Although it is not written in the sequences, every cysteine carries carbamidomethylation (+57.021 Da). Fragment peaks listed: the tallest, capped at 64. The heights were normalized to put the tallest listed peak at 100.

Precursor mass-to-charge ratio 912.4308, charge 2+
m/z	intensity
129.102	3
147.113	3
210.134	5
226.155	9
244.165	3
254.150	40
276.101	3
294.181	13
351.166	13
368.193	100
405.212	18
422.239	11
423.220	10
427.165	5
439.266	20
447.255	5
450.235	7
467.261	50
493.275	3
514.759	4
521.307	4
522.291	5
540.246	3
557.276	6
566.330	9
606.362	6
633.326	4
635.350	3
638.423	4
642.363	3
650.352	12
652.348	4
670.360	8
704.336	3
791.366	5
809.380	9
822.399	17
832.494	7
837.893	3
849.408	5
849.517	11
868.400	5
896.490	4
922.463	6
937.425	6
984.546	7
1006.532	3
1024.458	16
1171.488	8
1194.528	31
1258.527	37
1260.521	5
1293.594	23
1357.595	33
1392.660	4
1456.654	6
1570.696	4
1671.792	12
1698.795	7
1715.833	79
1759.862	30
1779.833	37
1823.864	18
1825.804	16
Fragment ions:
| m/z | ion |
|---|---|
| 368.193 | b3 |
| 467.261 | b4 |
| 254.150 | b2 |
| 1258.527 | y11 |
| 1357.595 | y12 |
| 1194.528 | y11-CH4SO |
| 1293.594 | y12-CH4SO |
| 439.266 | a4 |
| 405.212 | y3-H2O |
| 822.399 | y7 |
| 1024.458 | y9 |
| 294.181 | y2 |
| 351.166 | b3-NH3 |
| 650.352 | y5 |
| 423.220 | y3 |
| 566.330 | b5 |
| 226.155 | a2 |
| 1171.488 | y10 |
| 450.235 | b4-NH3 |
| 937.425 | y8 |
| 1456.654 | y13 |
| 522.291 | y4 |
| 1570.696 | y14 |
| 1392.660 | y13-CH4SO |
| 633.326 | y5-NH3 |
| 635.350 | b6-H2O |
| 147.113 | y1 |
| 129.102 | y1-H2O |
Likeliest peptide: [Delta:H(2)C(2)]-INNVVSM[Oxidation]SDGDQVEFK
Probability: 80%
Measured neutral mass: 1822.847 Da

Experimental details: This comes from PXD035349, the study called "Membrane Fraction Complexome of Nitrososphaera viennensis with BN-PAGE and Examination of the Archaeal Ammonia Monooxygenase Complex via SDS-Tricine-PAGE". Sampled organism(s): Nitrososphaera viennensis EN76. Sample details: strain: EN76; material: membrane fraction; medium: freshwater medium with ammonium chloride and pyruvate; setting: continuous bioreactor culture; extract: n-dodecyl-beta-D-maltoside solubilised membrane proteins, gel bands. The proteins had been digested by trypsin. Note that the instrument was Q Exactive HF. The peak lists were processed by MaxQuant, which moves fragments of known charge to their 1+ m/z.